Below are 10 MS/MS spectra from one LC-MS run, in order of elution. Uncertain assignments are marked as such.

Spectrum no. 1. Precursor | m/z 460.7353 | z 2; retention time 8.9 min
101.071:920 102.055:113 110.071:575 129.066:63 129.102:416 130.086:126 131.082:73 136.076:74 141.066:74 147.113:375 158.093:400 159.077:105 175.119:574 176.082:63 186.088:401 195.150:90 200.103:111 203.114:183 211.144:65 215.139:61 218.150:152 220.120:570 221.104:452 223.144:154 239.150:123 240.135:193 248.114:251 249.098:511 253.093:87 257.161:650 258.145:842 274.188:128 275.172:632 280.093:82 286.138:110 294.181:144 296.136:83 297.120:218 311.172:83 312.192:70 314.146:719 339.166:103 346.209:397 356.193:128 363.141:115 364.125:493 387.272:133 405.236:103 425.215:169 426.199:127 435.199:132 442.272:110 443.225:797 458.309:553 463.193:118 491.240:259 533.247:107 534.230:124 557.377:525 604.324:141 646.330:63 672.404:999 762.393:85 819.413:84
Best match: TGGTIGMQR
P(correct): 80%
Could also be: none close
Ion assignments: Imm-Q at 101.071, a2 at 131.082, b2-H2O at 141.066, y1-NH3 at 158.093, b2 at 159.077, y1 at 175.119, y4 at 491.240, y5 at 604.324, y7 at 762.393, y8 at 819.413

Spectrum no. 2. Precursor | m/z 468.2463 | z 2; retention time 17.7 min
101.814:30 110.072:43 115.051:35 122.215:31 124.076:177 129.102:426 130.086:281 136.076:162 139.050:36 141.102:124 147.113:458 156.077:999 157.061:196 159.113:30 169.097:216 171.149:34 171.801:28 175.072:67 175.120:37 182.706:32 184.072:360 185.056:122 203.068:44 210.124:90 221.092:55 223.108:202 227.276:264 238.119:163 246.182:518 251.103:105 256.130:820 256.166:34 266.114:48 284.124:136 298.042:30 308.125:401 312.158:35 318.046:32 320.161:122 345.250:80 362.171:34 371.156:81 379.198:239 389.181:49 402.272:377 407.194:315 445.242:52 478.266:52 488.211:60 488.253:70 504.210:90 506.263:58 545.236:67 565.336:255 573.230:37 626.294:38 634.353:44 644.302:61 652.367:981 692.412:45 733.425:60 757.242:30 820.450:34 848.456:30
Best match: DS[Dehydrated]VSYGVVK
P(correct): 25%
Could also be: D[Dehydrated]SVSYGVVK, 20%
Too few site-determining ions to place the modification firmly.
Ion assignments (best match): y1-H2O at 129.102, y1-NH3 at 130.086, Imm-Y at 136.076, internal-S[Dehydrated]V-CO at 141.102, y1 at 147.113, a2 at 157.061, internal-S[Dehydrated]V at 169.097, b2 at 185.056, internal-YG at 221.092, internal-SY-CO at 223.108, y2 at 246.182, internal-SY at 251.103, a3 at 256.130, internal-GVV at 256.166, b3-H2O at 266.114, b3 at 284.124, internal-SYG at 308.125, internal-YGV at 320.161, y3 at 345.250, b4 at 371.156, y4 at 402.272, internal-VSYG at 407.194, y5 at 565.336, b6-H2O at 573.230, y6-H2O at 634.353, y6 at 652.367, y7-H2O at 733.425, y8 at 820.450

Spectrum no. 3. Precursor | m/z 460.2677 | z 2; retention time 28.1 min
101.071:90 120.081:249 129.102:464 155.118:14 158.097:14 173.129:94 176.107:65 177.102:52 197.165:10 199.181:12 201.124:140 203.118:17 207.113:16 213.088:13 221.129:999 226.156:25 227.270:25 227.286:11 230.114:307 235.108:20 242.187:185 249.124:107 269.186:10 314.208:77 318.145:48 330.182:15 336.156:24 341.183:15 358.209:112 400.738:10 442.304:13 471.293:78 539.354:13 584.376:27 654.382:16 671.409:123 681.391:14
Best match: TFSIIKPN
P(correct): 99%
Could also be: none close
Theoretical neutral mass: 918.5175 Da
Backbone bonds with an ion: 5 of 7
Residues the ladder does not order: T1-F2, P7-N8
Ion assignments: Imm-F at 120.081, internal-SI-CO at 173.129, internal-SI at 201.124, internal-FS-CO at 207.113, y2-NH3 at 213.088, a2 at 221.129, internal-KP at 226.156, y2 at 230.114, internal-FS at 235.108, internal-IK at 242.187, b2 at 249.124, internal-SII at 314.208, b3-H2O at 318.145, b3 at 336.156, y3-NH3 at 341.183, y3 at 358.209, y7-H2O++ at 400.738, internal-SIIK at 442.304, y4 at 471.293, y5 at 584.376, y6-NH3 at 654.382, y6 at 671.409

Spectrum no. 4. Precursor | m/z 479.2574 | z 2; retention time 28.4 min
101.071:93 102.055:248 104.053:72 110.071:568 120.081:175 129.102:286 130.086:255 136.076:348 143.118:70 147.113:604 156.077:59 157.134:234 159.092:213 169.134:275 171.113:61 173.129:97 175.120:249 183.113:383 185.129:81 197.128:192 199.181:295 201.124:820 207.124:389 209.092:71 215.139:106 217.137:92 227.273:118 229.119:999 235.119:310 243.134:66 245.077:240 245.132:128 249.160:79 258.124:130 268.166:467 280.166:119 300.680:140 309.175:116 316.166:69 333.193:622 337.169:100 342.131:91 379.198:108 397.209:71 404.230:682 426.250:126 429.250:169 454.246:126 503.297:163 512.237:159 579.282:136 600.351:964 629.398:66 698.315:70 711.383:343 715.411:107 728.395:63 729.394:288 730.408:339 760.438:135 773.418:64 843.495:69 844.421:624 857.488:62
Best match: LDEPVAWK
P(correct): 99%
Could also be: none close
Theoretical neutral mass: 956.4967 Da
Backbone bonds with an ion: 7 of 7
Residues the ladder does not order: none
Ion assignments: Imm-E at 102.055, y1-H2O at 129.102, y1-NH3 at 130.086, internal-VA-CO at 143.118, y1 at 147.113, Imm-W at 159.092, internal-PV-CO at 169.134, internal-VA at 171.113, internal-PV at 197.128, a2 at 201.124, b2 at 229.119, internal-DE at 245.077, internal-AW at 258.124, internal-PVA at 268.166, y5++ at 300.680, y2-NH3 at 316.166, y2 at 333.193, internal-DEP at 342.131, internal-EPVA at 397.209, y3 at 404.230, internal-PVAW at 454.246, y4 at 503.297, y5 at 600.351, y6-H2O at 711.383, y6 at 729.394, y7 at 844.421

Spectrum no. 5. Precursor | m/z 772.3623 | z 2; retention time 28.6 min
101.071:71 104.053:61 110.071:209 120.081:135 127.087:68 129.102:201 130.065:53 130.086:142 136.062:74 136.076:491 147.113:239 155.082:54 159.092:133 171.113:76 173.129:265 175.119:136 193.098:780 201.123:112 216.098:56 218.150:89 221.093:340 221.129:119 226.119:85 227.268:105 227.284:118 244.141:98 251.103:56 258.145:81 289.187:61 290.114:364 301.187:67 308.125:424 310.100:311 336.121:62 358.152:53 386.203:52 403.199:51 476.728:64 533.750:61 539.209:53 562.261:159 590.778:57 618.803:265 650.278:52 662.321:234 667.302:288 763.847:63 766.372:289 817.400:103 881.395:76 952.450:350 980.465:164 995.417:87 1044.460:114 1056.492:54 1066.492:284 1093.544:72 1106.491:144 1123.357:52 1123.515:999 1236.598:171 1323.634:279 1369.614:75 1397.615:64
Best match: unidentified

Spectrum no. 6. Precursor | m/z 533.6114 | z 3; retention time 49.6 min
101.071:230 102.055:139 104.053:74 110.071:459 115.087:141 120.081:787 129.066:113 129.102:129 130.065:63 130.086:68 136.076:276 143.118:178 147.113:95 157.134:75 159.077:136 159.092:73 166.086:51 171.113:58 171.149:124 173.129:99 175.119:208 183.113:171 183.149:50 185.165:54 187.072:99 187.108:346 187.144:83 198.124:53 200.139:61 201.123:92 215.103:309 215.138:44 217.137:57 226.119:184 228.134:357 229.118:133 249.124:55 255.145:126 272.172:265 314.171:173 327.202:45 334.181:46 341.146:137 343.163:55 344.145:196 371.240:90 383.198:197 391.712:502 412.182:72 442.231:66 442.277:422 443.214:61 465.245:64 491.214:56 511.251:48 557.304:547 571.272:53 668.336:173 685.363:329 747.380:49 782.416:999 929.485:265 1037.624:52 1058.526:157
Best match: GAVVDVEFPQDAVPR
P(correct): 99%
Could also be: none close
Theoretical neutral mass: 1597.8100 Da
Backbone bonds with an ion: 13 of 14
Residues the ladder does not order: G1-A2
Ion assignments: a2 at 101.071, Imm-E at 102.055, Imm-F at 120.081, b2 at 129.066, internal-AV-CO at 143.118, internal-DA-CO at 159.077, internal-AV at 171.113, y1 at 175.119, internal-DA at 187.072, internal-VD-CO at 187.108, internal-PQ-CO at 198.124, a3 at 200.139, internal-VE-CO at 201.123, internal-VD at 215.103, internal-PQ at 226.119, b3 at 228.134, internal-VE at 229.118, y2-NH3 at 255.145, y2 at 272.172, internal-VVD at 314.171, b4 at 327.202, y6-H2O++ at 334.181, internal-PQD at 341.146, internal-DVE at 344.145, y3 at 371.240, y7-NH3++ at 383.198, y7++ at 391.712, internal-PQDA at 412.182, b5 at 442.231, y4 at 442.277, internal-VDVE at 443.214, y8++ at 465.245, internal-DVEF at 491.214, internal-PQDAV at 511.251, y5 at 557.304, y6-NH3 at 668.336, y6 at 685.363, y7 at 782.416, y8 at 929.485, y9 at 1058.526

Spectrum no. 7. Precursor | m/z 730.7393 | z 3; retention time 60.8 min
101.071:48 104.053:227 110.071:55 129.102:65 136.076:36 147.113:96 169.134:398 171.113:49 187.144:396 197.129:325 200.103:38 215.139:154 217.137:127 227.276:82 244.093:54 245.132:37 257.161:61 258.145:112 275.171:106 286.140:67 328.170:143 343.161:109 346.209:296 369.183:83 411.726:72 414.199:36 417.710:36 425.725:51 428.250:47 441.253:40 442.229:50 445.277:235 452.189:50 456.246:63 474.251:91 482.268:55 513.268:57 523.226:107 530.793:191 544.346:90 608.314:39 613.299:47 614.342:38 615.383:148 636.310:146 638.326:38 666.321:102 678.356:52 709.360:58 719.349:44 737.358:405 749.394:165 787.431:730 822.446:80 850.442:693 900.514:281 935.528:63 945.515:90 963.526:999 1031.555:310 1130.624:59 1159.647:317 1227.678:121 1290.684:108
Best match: TLAGADHAIIPVMLGDAVVAQK
P(correct): 99%
Could also be: none close
Theoretical neutral mass: 2189.1878 Da
Backbone bonds with an ion: 15 of 21
Residues the ladder does not order: T1-L2, A3-H7, G15-D16
Ion assignments: Imm-Q at 101.071, Imm-M at 104.053, Imm-H at 110.071, y1-H2O at 129.102, y1 at 147.113, internal-LG at 171.113, a2 at 187.144, b2-H2O at 197.129, internal-AQ at 200.103, b2 at 215.139, internal-ML-CO at 217.137, internal-GAD at 244.093, internal-ML at 245.132, y2-H2O at 257.161, y2-NH3 at 258.145, y2 at 275.171, internal-LGD at 286.140, internal-PVM at 328.170, internal-GDAV at 343.161, y3 at 346.209, b8++ at 369.183, b9++ at 425.725, y4-NH3 at 428.250, internal-IPVM at 441.253, y4 at 445.277, b10++ at 482.268, b11++ at 530.793, y5 at 544.346, internal-PVMLGD at 613.299, y12++ at 614.342, y6 at 615.383, a7 at 638.326, b7 at 666.321, a8 at 709.360, b8-H2O at 719.349, b8 at 737.358, y8 at 787.431, a9 at 822.446, b9 at 850.442, y9 at 900.514, a10 at 935.528, b10-H2O at 945.515, b10 at 963.526, y10 at 1031.555, y11 at 1130.624, b12 at 1159.647, y12 at 1227.678, b13 at 1290.684

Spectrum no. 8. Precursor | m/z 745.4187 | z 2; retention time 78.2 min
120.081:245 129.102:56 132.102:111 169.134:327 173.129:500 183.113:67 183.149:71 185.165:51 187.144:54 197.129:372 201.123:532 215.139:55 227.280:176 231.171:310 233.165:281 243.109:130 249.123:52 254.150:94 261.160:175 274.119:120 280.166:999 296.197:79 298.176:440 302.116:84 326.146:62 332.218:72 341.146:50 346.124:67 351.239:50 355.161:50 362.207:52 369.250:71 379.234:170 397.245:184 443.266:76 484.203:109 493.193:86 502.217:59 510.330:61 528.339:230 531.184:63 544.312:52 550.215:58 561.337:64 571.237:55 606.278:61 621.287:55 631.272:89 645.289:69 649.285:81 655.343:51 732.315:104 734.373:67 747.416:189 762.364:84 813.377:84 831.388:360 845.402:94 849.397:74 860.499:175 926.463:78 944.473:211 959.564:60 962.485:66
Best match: IFTEDGVSIPVTVI
P(correct): 90%
Could also be: none close
Theoretical neutral mass: 1488.8076 Da
Backbone bonds with an ion: 9 of 13
Residues the ladder does not order: I1-F2, E4-D5, G6-V7, P10-V11
Ion assignments: Imm-F at 120.081, y1 at 132.102, y2 at 231.171, a2 at 233.165, b2 at 261.160, internal-SIP-H2O at 280.166, internal-SIP at 298.176, y3 at 332.218, internal-TED at 346.124, b3 at 362.207, internal-VSIP at 397.245, internal-FTED at 493.193, y5-H2O at 510.330, y5 at 528.339, b5 at 606.278, b6-H2O at 645.289, a7 at 734.373, b7 at 762.364, b8-H2O at 831.388, b8 at 849.397, b9-H2O at 944.473, b9 at 962.485

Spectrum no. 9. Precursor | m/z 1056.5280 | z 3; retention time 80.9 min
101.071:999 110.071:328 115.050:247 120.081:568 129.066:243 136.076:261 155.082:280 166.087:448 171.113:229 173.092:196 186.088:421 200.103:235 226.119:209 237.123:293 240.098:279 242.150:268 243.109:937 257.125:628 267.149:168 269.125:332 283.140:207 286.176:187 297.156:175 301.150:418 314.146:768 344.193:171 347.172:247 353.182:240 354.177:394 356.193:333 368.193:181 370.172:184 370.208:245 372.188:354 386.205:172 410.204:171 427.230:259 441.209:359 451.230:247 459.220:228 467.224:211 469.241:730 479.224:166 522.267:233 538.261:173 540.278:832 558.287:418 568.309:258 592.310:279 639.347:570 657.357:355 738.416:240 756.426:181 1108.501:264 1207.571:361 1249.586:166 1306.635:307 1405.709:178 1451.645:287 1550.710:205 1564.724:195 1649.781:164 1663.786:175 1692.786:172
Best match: NQQALEM[Oxidation]LKPHQEPTLYGANGQTSTTHR at M+1
P(correct): 25%
Could also be: none close
Ion assignments: Imm-Q at 101.071, Imm-H at 110.071, Imm-Y at 136.076, b2 at 243.109, y5++ at 301.150, b5-NH3 at 538.261, b11 at 1306.635, y13 at 1405.709

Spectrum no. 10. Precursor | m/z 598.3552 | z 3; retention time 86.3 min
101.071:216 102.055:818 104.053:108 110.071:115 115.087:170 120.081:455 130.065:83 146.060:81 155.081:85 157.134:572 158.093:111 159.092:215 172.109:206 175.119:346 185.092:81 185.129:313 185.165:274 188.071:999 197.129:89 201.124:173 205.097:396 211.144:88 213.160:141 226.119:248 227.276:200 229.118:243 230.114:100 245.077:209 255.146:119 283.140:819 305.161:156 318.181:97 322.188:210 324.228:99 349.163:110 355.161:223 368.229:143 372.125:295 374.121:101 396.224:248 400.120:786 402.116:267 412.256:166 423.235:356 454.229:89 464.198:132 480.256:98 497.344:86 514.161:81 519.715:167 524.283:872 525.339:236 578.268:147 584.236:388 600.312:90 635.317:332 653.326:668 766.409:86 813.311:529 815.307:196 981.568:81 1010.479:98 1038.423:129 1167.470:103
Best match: AILGGLIASGQVLPGQIW
P(correct): 80%
Could also be: none close
Ion assignments: Imm-Q at 101.071, a2 at 157.134, Imm-W at 159.092, b2 at 185.129, y1 at 205.097, y2 at 318.181, b5 at 412.256, a6 at 497.344, b6 at 525.339, y5 at 600.312, b11 at 981.568

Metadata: For digestion, trypsin was used. Fragmentation: HCD.